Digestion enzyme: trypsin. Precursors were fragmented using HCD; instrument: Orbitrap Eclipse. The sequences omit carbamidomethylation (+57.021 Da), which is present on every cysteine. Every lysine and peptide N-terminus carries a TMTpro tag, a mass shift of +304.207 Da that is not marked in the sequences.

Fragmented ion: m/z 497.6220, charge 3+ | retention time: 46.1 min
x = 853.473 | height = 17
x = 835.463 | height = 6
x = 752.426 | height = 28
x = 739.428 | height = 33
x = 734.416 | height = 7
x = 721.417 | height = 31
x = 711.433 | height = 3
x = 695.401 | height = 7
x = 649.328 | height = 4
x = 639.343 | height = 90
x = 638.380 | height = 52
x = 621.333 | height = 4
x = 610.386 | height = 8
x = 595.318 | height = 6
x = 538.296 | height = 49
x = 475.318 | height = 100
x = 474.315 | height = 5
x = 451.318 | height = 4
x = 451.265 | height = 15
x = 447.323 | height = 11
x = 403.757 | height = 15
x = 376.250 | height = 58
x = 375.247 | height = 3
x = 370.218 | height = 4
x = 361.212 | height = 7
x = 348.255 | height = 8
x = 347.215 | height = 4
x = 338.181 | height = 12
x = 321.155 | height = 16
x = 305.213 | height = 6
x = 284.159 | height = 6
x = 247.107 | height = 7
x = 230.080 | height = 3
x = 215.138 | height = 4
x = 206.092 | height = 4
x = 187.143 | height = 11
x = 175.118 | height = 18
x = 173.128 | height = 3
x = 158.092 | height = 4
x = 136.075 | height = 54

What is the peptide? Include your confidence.
AVYTLTSLYR
Match probability: 0.99
Close rivals: none in contention

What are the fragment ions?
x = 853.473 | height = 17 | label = y7
x = 835.463 | height = 6 | label = y7-H2O
x = 752.426 | height = 28 | label = y6
x = 739.428 | height = 33 | label = b4
x = 734.416 | height = 7 | label = y6-H2O
x = 721.417 | height = 31 | label = b4-H2O
x = 711.433 | height = 3 | label = a4
x = 695.401 | height = 7 | label = ?
x = 649.328 | height = 4 | label = ?
x = 639.343 | height = 90 | label = y5
x = 638.380 | height = 52 | label = b3
x = 621.333 | height = 4 | label = y5-H2O
x = 610.386 | height = 8 | label = a3
x = 595.318 | height = 6 | label = ?
x = 538.296 | height = 49 | label = y4
x = 475.318 | height = 100 | label = b2
x = 474.315 | height = 5 | label = ?
x = 451.318 | height = 4 | label = ?
x = 451.265 | height = 15 | label = y3
x = 447.323 | height = 11 | label = a2
x = 403.757 | height = 15 | label = ?
x = 376.250 | height = 58 | label = b1
x = 375.247 | height = 3 | label = ?
x = 370.218 | height = 4 | label = ?
x = 361.212 | height = 7 | label = ?
x = 348.255 | height = 8 | label = a1
x = 347.215 | height = 4 | label = ?
x = 338.181 | height = 12 | label = y2
x = 321.155 | height = 16 | label = y2-NH3
x = 305.213 | height = 6 | label = cleaved tag
x = 284.159 | height = 6 | label = ?
x = 247.107 | height = 7 | label = ?
x = 230.080 | height = 3 | label = ?
x = 215.138 | height = 4 | label = internal-TL
x = 206.092 | height = 4 | label = ?
x = 187.143 | height = 11 | label = internal-TL-CO
x = 175.118 | height = 18 | label = y1
x = 173.128 | height = 3 | label = ?
x = 158.092 | height = 4 | label = y1-NH3
x = 136.075 | height = 54 | label = immonium Y

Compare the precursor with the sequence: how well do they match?
Calculated m/z: 497.6228; error: -1.6 ppm.

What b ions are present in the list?
b1, b2, b3 and b4.

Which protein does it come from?
Diablo IAP-binding mitochondrial protein (DIABLO, Q9NR28), residues 106 to 115.

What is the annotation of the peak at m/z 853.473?
The ion observed at m/z 853.473 is y7. It represents the last 7 residues (TLTSLYR), charge 1+.